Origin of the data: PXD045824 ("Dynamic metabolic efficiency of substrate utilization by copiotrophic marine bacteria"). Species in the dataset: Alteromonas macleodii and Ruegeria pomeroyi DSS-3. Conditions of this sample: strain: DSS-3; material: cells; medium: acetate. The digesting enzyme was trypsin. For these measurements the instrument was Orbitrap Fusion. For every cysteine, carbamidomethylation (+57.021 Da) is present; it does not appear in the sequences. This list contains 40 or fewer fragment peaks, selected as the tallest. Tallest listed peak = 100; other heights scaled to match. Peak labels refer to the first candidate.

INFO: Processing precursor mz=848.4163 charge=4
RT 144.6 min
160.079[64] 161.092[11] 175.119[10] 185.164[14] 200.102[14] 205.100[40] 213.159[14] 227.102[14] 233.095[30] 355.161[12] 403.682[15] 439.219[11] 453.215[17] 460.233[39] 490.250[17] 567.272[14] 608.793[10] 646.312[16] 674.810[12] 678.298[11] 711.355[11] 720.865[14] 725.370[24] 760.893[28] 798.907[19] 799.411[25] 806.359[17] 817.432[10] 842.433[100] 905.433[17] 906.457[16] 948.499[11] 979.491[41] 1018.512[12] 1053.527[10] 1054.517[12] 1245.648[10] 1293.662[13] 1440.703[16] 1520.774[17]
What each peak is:
y1 +R	175.119
y4 +PGM	460.233
y5 +W	646.312
y7 +PV	842.433
y8 +H	979.491
y8^2+	490.250
y11 +NTV	1293.662
y12^2+ +F	720.865
y14^2+ +GV	798.907
y27^3+	1053.527
b2 +MT	233.095
a2	205.100
int VI-CO	185.164
int VI	213.159
int PE	227.102
int PEQ	355.161
int PEQWH	678.298
int PEQWHQ	806.359
y14^2+ isotope	799.411
Putative peptide: MTPEQWHQVIDTNLTGVFNTVHPVWPGMR (0.90)
PTMs: none; Chemical formula: C153H228N42O42S2; Monoisotopic mass: 3389.6438 Da; Matched intensity: 56%; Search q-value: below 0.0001; Protein: Acetoacetyl-CoA reductase (phbB, Q5LXA9)